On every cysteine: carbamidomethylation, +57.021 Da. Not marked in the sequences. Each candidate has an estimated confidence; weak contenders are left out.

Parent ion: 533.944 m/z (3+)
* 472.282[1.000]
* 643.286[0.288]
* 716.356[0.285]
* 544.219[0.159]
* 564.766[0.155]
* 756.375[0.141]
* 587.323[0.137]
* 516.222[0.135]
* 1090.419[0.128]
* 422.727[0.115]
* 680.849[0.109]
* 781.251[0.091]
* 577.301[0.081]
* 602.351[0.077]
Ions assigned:
- y(4), 472.282
- b(6), 643.286
- y(6), 716.356
- b(5), 544.219
- b(10)²⁺, 564.766
- b(7), 756.375
- y(5), 587.323
- a(5), 516.222
- y(7)²⁺, 422.727
- y(10)²⁺, 602.351
Candidate peptides: {"SGDHFVLKEDPSIR": "very strong"}
Modified residues: none | Chemical formula: C70H110N20O23 | Explained intensity: 86% | Bond coverage: 7 of 13 | Order taken from the database: S1-H4, P11-R14

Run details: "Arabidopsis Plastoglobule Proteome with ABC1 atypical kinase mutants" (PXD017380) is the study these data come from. Sampled organism(s): Arabidopsis thaliana. Recorded for this sample: strain: Col-0; time: 2.5 weeks growth; medium: soil, 16 hour photoperiod. Proteins were cut into peptides with trypsin. MS instrument: Q Exactive.